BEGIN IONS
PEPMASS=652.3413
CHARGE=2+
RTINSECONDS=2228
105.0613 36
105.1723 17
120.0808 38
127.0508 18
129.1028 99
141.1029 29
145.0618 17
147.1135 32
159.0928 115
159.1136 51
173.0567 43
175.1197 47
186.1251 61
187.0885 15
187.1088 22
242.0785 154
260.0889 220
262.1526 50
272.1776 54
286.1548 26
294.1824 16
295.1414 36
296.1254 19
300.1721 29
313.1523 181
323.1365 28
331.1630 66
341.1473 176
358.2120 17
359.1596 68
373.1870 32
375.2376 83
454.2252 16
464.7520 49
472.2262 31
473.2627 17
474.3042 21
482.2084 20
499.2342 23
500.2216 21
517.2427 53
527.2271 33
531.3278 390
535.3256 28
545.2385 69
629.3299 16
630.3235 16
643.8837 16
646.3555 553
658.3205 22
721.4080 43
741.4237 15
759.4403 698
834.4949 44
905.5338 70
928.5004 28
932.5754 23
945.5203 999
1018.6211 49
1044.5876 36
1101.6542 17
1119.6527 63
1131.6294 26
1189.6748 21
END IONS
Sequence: GDSVWLDGVLSR
Match probability: 0.99
Theoretical neutral mass: 1302.6568 Da
Precursor mass error: +8.6 ppm
Backbone bonds with an ion: 10 of 11
Order taken from the database: G1-D2
Labelled peaks: 175.1197 = y1, 262.1526 = y2, 375.2376 = y3, 474.3042 = y4, 531.3278 = y5, 646.3555 = y6, 759.4403 = y7, 945.5203 = y8, 473.2627 = y8 2+, 1044.5876 = y9, 1131.6294 = y10, 173.0567 = b2, 260.0889 = b3, 359.1596 = b4, 545.2385 = b5, 658.3205 = b6, 358.2120 = y3-NH3, 629.3299 = y6-NH3, 741.4237 = y7-H2O, 928.5004 = y8-NH3, 464.7520 = y8-NH3 2+, 242.0785 = b3-H2O, 341.1473 = b4-H2O, 527.2271 = b5-H2O, 145.0618 = a2, 331.1630 = a4, 517.2427 = a5, 630.3235 = a6, 159.1136 = SV-CO internal, 187.1088 = SV internal, 272.1776 = WL-CO internal, 286.1548 = VW internal, 300.1721 = WL internal, 373.1870 = SVW internal, 159.0928 = W immonium
Probably mixed in: GKTLALWGLAFK (2+), giving 147.1135 = y1, 186.1251 = b2, 294.1824 = y2, 535.3256 = y5, 721.4080 = y6, 834.4949 = y7, 905.5338 = y8

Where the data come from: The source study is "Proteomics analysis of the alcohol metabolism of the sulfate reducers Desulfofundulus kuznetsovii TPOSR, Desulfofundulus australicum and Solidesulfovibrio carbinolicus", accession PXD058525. The protease here was trypsin. The measurements used Orbitrap Exploris 480 as the mass spectrometer and HCD for fragmentation.